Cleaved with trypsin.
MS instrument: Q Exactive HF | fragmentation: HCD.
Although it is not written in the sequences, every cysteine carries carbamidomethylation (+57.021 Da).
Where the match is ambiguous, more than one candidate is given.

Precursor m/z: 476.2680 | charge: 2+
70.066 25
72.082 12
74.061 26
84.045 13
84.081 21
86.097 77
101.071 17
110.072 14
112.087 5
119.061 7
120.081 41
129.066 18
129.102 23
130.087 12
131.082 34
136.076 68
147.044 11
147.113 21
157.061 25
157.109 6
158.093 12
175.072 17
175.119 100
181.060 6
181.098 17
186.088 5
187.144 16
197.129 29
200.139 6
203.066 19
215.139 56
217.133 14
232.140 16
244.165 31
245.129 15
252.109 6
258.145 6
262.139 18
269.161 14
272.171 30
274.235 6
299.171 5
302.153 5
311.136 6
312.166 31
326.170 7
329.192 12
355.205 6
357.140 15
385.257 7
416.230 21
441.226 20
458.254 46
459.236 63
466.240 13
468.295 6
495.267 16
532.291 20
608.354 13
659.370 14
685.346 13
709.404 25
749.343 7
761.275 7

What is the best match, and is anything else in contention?
EITLNHPK [secure]

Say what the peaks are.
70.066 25 imm P
72.082 12 none
74.061 26 imm T
84.045 13 imm E-H2O
84.081 21 imm K-NH3
86.097 77 imm L/I
101.071 17 none
110.072 14 imm H
112.087 5 none
119.061 7 none
120.081 41 none
129.066 18 none
129.102 23 y1-H2O
130.087 12 y1-NH3
131.082 34 none
136.076 68 none
147.044 11 none
147.113 21 y1
157.061 25 none
157.109 6 none
158.093 12 none
175.072 17 none
175.119 100 none
181.060 6 none
181.098 17 none
186.088 5 none
187.144 16 none
197.129 29 none
200.139 6 none
203.066 19 none
215.139 56 a2
217.133 14 none
232.140 16 none
244.165 31 y2
245.129 15 none
252.109 6 none
258.145 6 none
262.139 18 none
269.161 14 none
272.171 30 none
274.235 6 none
299.171 5 none
302.153 5 none
311.136 6 none
312.166 31 none
326.170 7 b3-H2O
329.192 12 none
355.205 6 y6^2
357.140 15 none
385.257 7 none
416.230 21 none
441.226 20 none
458.254 46 none
459.236 63 none
466.240 13 int TLNH
468.295 6 none
495.267 16 y4
532.291 20 none
608.354 13 y5
659.370 14 none
685.346 13 none
709.404 25 y6
749.343 7 none
761.275 7 none

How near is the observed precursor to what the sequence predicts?
theoretical_mz=476.2665; error=+3.1 ppm.

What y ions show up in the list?
y1, y2, y4, y5 and y6.

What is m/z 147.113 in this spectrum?
The signal at m/z 147.113 is annotated y1: the last residue (K), charge 1+.